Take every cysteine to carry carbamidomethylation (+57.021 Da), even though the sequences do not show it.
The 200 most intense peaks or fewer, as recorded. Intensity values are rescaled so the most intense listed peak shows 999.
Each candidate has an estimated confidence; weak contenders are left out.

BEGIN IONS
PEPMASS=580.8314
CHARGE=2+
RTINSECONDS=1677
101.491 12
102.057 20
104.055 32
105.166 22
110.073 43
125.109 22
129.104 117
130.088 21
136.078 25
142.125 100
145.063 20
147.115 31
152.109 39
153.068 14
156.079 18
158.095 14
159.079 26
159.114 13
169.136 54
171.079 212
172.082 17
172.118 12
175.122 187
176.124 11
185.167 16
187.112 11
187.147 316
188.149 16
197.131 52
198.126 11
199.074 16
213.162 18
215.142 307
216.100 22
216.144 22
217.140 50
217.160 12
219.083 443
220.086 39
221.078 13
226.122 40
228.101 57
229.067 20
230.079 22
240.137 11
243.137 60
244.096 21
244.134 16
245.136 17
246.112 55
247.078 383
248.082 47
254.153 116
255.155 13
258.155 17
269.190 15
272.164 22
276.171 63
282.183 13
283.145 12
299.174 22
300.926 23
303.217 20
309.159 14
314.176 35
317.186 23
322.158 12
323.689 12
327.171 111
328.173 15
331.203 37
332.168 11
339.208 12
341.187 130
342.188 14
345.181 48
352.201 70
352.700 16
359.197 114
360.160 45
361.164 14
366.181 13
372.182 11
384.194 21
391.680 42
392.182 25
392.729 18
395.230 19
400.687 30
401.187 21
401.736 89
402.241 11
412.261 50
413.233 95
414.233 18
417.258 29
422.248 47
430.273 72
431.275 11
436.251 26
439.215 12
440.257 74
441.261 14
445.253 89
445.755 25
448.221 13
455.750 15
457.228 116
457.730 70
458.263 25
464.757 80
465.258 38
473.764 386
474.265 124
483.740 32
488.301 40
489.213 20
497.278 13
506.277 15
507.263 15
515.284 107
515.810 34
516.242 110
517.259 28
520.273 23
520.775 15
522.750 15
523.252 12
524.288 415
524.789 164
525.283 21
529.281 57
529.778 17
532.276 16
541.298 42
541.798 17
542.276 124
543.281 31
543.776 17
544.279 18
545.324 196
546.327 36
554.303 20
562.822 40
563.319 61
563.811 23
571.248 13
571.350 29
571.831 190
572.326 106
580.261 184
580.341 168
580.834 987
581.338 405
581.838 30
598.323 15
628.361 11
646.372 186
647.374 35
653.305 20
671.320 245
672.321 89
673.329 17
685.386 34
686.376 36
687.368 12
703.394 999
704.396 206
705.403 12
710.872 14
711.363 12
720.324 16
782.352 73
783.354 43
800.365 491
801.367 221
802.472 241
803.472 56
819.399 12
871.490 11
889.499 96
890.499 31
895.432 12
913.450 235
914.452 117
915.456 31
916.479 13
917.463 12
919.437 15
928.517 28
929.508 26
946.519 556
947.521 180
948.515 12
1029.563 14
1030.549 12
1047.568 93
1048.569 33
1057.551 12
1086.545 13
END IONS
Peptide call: LTGSVGTGANKR
Reliability: confident
Calculated monoisotopic mass: 1159.6309 Da
Share of listed intensity explained: 55%
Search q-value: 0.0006
Protein match: Peptidoglycan binding domain protein (BN424_mp0035, A0A1Z5AWZ2)
Residues the ladder does not order: none
Annotation:
y1 +R 175.122
y2 +K 303.217
y3 +N 417.258
y4 +A 488.301
y5 +G 545.324
y6 +T 646.372
y6(2+) 323.689
y7 +G 703.394
y7(2+) 352.201
y8(2+) +V 401.736
y9 +S 889.499
y9(2+) 445.253
y10 +G 946.519
y10(2+) 473.764
y11 +T 1047.568
y11(2+) 524.288
b2 +LT 215.142
b3 +G 272.164
b4 +S 359.197
b5 +V 458.263
b6 +G 515.284
y1-NH3 158.095
y6-H2O 628.361
y7-H2O 685.386
y8-H2O(2+) 392.729
y9-H2O 871.490
y9-H2O(2+) 436.251
y10-H2O 928.517
y10-H2O(2+) 464.757
y11-H2O 1029.563
y11-NH3 1030.549
b2-H2O 197.131
b3-H2O 254.153
b4-H2O 341.187
b5-H2O 440.257
b6-H2O 497.278
b7-H2O 598.323
a2 187.147
a4 331.203
a5 430.273
p-H2O(2+) 571.831
p(2+) 580.834
internal-GS 145.063
internal-TG 159.079
internal-SV-CO 159.114
internal-SV 187.112
internal-GTG 216.100
internal-GSV-H2O 226.122
internal-TGS-H2O 228.101
internal-GSV 244.134
internal-TGS 246.112
internal-TGSV 345.181
y1 M+1 176.124
a2 M+1 188.149
b2 M+1 216.144
b3-H2O M+1 255.155
b4-H2O M+1 342.188
y7(2+) M+1 352.700
y8(2+) M+1 402.241
a5 M+1 431.275
b5-H2O M+1 441.261
y9(2+) M+1 445.755
y10-H2O(2+) M+1 465.258
y10(2+) M+1 474.265
y11(2+) M+1 524.789
y5 M+1 546.327
p(2+) M+1 581.338
p(2+) M+2 581.838
y6 M+1 647.374
y7 M+1 704.396
y7 M+2 705.403
y9 M+1 890.499
y10 M+1 947.521
y11 M+1 1048.569

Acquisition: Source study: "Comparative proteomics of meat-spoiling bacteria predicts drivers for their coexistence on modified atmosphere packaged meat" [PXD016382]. Experimental condition: material: bacterial cells; medium: meat simulation medium; time: exponential growth phase. Digest: trypsin. These are HCD spectra acquired on Q Exactive HF-X.